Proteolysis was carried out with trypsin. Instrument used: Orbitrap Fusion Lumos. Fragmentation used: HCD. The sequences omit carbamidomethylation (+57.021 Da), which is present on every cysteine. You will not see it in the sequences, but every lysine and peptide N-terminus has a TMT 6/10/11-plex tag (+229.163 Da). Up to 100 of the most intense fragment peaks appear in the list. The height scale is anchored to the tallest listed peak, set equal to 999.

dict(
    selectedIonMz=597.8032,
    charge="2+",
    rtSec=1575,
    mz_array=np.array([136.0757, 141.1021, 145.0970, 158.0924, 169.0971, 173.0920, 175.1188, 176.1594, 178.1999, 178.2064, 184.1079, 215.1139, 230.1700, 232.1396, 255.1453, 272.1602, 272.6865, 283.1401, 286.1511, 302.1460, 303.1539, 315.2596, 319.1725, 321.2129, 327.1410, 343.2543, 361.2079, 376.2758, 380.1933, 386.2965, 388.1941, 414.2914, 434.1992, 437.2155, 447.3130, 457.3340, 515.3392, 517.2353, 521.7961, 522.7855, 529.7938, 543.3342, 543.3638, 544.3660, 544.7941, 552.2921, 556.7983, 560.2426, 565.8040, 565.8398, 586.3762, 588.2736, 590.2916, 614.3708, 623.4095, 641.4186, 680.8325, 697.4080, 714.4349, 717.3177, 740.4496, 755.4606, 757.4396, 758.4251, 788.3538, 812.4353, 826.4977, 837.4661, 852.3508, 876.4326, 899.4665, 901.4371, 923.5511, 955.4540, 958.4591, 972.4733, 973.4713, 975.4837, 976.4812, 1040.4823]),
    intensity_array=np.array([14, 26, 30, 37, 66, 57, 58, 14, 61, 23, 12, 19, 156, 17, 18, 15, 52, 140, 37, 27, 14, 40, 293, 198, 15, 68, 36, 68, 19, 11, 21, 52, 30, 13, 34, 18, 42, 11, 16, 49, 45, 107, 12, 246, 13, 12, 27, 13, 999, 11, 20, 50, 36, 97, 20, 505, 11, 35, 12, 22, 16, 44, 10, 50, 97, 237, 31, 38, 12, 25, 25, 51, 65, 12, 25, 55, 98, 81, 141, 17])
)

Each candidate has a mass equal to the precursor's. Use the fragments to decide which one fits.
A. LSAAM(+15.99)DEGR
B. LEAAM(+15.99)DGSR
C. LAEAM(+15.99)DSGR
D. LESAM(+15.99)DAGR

Option C. Ion matches (b and y): 4 for A, 8 for B, 10 for C and 4 for D.

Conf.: 0.99
Fragment ions:
y1-NH3 158.09
y1 175.12
y2-NH3 215.11
whole tag 230.17
y2 232.14
y3-NH3 302.15
a1 315.26
y3 319.17
b1 343.25
a2 386.30
b2 414.29
y4 434.20
a3 515.34
y5-CH4SO 517.24
b3 543.33
precursor-CH4SO(2+) 565.80
a4 586.38
y6-CH4SO 588.27
b4 614.37
b5-CH4SO 697.41
y7-CH4SO 717.32
y8-CH4SO 788.35
b6-CH4SO 812.44
y8 852.35
b6 876.43
b7-CH4SO 899.47